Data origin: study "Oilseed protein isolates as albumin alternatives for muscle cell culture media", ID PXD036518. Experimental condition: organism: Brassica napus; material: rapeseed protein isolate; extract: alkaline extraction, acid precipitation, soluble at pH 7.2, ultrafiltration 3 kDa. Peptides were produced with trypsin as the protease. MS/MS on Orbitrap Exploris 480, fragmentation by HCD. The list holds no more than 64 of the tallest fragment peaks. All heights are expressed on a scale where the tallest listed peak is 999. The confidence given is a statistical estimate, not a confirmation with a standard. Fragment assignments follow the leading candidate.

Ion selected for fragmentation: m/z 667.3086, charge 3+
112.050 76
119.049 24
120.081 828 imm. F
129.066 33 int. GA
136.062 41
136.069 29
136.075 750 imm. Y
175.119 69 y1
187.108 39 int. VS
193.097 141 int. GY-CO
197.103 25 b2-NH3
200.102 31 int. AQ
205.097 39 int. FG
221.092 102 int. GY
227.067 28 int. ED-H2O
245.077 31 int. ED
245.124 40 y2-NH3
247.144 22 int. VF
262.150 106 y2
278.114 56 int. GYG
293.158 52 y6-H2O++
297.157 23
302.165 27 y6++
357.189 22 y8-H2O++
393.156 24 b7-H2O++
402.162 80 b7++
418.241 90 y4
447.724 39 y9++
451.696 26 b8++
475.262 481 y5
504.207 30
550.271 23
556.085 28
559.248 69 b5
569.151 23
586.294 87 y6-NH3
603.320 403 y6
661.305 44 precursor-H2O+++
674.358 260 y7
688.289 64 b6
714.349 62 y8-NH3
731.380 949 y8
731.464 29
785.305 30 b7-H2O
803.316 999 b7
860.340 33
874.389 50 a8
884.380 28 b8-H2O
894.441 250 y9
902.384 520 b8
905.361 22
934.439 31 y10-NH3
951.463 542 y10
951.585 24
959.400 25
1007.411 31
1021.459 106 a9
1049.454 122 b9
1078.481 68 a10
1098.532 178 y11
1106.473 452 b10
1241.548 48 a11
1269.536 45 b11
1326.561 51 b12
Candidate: GRESEEDVFGYGAQGGVSR (confidence 99%)
Calculated mass: 1998.9031 Da; Bonds covered: 13 of 18; Precursor neutral mass: 1998.904 Da